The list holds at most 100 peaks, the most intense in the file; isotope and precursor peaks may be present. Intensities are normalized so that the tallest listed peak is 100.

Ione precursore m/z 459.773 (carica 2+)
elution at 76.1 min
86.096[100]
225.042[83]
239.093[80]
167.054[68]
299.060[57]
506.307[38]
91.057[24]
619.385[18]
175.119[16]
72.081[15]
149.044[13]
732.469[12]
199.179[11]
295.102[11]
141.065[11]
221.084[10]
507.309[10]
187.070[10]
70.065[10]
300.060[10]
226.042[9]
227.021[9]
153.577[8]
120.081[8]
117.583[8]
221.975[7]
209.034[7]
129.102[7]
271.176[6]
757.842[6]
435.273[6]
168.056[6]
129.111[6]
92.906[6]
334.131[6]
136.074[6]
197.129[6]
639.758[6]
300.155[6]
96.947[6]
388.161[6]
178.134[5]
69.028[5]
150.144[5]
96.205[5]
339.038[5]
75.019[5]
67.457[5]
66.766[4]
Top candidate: ADLIAFLR [confident, 99%]
Mods: none
Molecular formula: C43H71N11O11
Matched intensity: 29%
Cleavages seen: 5 of 7
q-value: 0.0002
From protein: Methylamine utilization protein MauG (ccA1, A0A0K2G8U7)
Location: 308-315
Precursor neutral mass: 917.531 Da
Peaks accounted for: 86.096 imm L/I, 120.081 imm F, 175.119 y1, 187.070 b2, 271.176 y2-NH3, 300.155 b3, 435.273 y3, 506.307 y4, 507.309 y4 iso1, 619.385 y5, 732.469 y6

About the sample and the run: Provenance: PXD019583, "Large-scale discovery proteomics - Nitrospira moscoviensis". The sample comes from Nitrospira moscoviensis. The sample: run type: fraction series; strain: M-1; genome: NZ_CP011801.1; material: cells; medium: NOB mineral salts medium with nitrite; setting: membrane bioreactor, steady state; extract: soluble protein fraction, high pH reversed-phase fractionated; fraction: high pH fraction 5. The enzyme used for digestion was trypsin. Analysis was carried out on Q Exactive.